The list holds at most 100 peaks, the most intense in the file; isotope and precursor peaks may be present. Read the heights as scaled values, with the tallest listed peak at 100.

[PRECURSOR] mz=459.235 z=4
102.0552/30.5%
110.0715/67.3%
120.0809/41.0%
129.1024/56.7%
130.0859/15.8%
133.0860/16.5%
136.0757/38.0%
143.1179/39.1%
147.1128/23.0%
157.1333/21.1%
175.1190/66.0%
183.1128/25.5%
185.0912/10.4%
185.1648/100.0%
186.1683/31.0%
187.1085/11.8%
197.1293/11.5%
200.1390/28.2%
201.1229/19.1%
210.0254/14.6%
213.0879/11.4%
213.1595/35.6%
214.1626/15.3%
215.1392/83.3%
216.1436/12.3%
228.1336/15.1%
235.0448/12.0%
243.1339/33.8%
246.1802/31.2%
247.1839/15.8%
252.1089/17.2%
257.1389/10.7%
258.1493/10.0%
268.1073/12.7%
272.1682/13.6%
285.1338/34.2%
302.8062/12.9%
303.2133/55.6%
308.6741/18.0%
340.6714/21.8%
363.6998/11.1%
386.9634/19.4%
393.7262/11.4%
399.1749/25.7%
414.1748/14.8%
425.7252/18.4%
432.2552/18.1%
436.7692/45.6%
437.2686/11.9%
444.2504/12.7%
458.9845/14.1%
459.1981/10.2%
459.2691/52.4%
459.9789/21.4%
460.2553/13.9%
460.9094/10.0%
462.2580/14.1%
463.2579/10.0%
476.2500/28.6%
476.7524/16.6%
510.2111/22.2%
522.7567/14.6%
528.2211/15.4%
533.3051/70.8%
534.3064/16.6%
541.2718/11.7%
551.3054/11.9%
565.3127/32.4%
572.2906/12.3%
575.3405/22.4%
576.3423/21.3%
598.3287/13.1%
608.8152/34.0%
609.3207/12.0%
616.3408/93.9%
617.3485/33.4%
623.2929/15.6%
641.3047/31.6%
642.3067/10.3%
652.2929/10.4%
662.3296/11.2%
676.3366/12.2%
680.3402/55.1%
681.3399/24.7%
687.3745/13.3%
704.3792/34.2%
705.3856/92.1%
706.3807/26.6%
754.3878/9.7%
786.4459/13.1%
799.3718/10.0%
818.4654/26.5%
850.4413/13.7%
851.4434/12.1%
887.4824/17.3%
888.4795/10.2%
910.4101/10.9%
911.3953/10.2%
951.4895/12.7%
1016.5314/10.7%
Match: LEFHNIETGIM[+15.9949]TEKR
Match confidence: confident
Modifications: oxidation on M11 | Molecular formula: C79H128N22O26S | Monoisotopic mass: 1832.9091 Da | Share of listed intensity explained: 42% | Cleavages seen: 10 of 14 | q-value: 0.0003 | Neutral mass: 1832.911 Da
Annotated peaks:
| m/z | ion |
|---|---|
| 102.0552 | imm. E |
| 110.0715 | imm. H |
| 120.0809 | imm. F |
| 175.1190 | y1 |
| 215.1392 | a2 |
| 216.1436 | a2 M+1 |
| 243.1339 | b2 |
| 258.1493 | y4-H2O^2+ |
| 303.2133 | y2 |
| 308.6741 | y5-CH4SO^2+ |
| 340.6714 | y5^2+ |
| 393.7262 | y7-CH4SO^2+ |
| 399.1749 | int FHN |
| 414.1748 | int EFH |
| 425.7252 | y7^2+ |
| 432.2552 | y3 |
| 444.2504 | y8-CH4SO^2+ |
| 476.2500 | y8^2+ |
| 476.7524 | y8^2+ M+1 |
| 528.2211 | int EFHN |
| 533.3051 | y4 |
| 534.3064 | y4 M+1 |
| 616.3408 | y5-CH4SO |
| 617.3485 | y5-CH4SO M+1 |
| 623.2929 | b5-H2O |
| 641.3047 | b5 |
| 642.3067 | b5 M+1 |
| 662.3296 | y5-H2O |
| 680.3402 | y5 |
| 681.3399 | y5 M+1 |
| 754.3878 | b6 |
| 786.4459 | y7-CH4SO |
| 850.4413 | y7 |
| 851.4434 | y7 M+1 |
| 951.4895 | y8 |
| 1016.5314 | y9-CH4SO |

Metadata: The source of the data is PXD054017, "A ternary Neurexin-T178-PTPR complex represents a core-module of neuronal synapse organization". Species listed for the study: Mus musculus and Rattus norvegicus. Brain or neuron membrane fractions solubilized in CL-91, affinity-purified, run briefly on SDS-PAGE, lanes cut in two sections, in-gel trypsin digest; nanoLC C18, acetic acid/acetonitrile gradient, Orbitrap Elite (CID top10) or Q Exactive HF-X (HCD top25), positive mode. Proteins were cut into peptides with trypsin.